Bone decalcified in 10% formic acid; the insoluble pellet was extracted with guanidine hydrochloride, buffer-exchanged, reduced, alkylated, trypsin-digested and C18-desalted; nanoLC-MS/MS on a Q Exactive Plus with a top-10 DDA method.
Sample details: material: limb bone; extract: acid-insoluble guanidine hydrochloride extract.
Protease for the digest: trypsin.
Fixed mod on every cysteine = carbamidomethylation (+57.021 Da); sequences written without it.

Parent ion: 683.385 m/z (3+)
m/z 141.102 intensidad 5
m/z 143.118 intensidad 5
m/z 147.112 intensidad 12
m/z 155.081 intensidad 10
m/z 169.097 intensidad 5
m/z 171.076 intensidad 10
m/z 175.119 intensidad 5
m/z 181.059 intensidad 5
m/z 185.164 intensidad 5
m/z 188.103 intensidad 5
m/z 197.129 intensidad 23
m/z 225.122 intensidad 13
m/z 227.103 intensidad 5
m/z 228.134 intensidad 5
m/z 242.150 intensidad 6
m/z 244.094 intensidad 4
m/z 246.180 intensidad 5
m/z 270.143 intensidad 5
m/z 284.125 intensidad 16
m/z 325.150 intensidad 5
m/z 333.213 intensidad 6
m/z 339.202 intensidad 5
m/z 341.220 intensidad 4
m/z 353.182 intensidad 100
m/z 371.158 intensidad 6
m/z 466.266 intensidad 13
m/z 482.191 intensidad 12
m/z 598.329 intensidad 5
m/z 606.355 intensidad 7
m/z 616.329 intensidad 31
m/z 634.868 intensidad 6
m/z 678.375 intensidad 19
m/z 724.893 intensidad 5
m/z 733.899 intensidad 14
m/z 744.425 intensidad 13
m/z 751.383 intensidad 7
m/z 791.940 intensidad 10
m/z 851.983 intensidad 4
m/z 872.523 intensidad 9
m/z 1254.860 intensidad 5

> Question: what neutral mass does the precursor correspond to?
The calculation (m/z − 1.00728) × 3 returns 2047.133 Da.

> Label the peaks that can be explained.
147.112 → y1 +K
246.180 → y2 +V
333.213 → y3 +S
616.329 → y6 +PGE
744.425 → y7 +K
872.523 → y8 +K
606.355 → y11(2+) +PEL
634.868 → y12(2+) +G
678.375 → y13(2+) +S
791.940 → y15(2+) +VQ
225.122 → b2 +(pyro)-QI
353.182 → b3 +Q
466.266 → b4 +L
598.329 → y6-H2O
733.899 → y14-NH3(2+)
197.129 → a2
155.081 → GP internal
227.103 → PE internal
228.134 → VQ internal
242.150 → IQ internal
284.125 → GPE internal
341.220 → QLV internal
371.158 → SGPE internal

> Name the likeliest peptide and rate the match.
(pyro)-QIQLVQSGPELKKPGESVK (99%)